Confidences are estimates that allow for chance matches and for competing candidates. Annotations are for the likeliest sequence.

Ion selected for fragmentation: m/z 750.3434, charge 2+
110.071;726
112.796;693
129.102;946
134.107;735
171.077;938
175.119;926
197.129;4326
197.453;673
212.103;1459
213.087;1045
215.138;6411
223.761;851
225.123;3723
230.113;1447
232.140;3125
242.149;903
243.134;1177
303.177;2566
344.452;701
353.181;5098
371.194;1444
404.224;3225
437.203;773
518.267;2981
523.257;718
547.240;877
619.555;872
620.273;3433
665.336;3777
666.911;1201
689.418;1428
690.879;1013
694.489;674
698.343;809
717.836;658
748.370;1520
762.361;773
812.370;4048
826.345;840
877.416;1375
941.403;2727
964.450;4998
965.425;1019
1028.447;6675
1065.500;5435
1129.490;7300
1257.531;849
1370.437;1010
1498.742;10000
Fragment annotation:
- y_1, 175.119
- y_2, 232.140
- y_3, 303.177
- y_4, 404.224
- y_5, 518.267
- y_6, 665.336
- y_7, 812.370
- y_9, 1028.447
- y_10, 1129.490
- b_2, 243.134
- b_3, 371.194
- y_7-CH4SO, 748.370
- y_8-CH4SO, 877.416
- y_9-CH4SO, 964.450
- y_10-CH4SO, 1065.500
- y_11-H2O++, 620.273
- b_2-H2O, 225.123
- b_3-H2O, 353.181
- a_2, 215.138
- internal QT-H2O, 212.103
- internal QT, 230.113
- internal LQ, 242.149
Interpretation: ELQTSEM[+15.9949]FNTAGR
Posterior probability: 0.99
Also possible: none
PTMs: oxidation on M7; Monoisotopic mass: 1498.6722 Da; Cleavages seen: 10 of 12; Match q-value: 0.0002; Protein match: Urea active transporter (SMACR_08527, A0A8S8ZB27); Position in protein: 50-62

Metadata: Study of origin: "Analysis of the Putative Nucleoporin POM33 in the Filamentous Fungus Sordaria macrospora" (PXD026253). organism=Sordaria macrospora. Sample details: material: mycelium; medium: biomalt maize medium (BMM), liquid; time: 3 days growth; extract: anti-TagRFP-T pulldown, in-gel tryptic digest. Digest: trypsin. Mass spectrometer used: Q Exactive HF. Charge deconvolution was applied to those fragments whose charge was readable.